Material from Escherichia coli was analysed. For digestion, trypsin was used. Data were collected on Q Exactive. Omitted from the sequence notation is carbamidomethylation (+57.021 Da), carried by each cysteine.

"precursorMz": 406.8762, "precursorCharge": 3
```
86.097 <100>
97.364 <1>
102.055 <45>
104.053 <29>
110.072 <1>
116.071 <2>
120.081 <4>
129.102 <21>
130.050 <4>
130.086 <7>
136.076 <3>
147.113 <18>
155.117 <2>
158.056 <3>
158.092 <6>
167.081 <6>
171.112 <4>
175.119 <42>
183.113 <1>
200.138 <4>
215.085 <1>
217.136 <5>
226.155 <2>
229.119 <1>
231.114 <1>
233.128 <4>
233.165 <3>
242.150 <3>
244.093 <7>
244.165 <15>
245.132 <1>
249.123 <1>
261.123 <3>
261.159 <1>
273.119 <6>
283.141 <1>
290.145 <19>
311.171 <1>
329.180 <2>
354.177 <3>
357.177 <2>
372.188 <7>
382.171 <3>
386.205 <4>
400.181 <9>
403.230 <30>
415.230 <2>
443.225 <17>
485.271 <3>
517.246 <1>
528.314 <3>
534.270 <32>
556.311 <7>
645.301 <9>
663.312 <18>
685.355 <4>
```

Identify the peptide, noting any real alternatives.
AKGDALEMLDR
Confidence in the match: high, 99%

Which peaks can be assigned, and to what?
mz,ion
175.12,y1
290.15,y2
403.23,y3
534.27,y4
663.31,y5
200.14,b2
372.19,b4
443.23,b5
556.31,b6
685.36,b7
158.09,y1-NH3
273.12,y2-NH3
386.21,y3-NH3
517.25,y4-NH3
645.30,y5-H2O
183.11,b2-NH3
120.08,b3-H2O++
354.18,b4-H2O
400.18,b8-NH3++
415.23,a5
528.31,a6
217.14,int(ML-CO)
229.12,int(LD)
244.09,int(GDA)
245.13,int(ML)
357.18,int(GDAL)
86.10,immonium L/I
102.06,immonium E
104.05,immonium M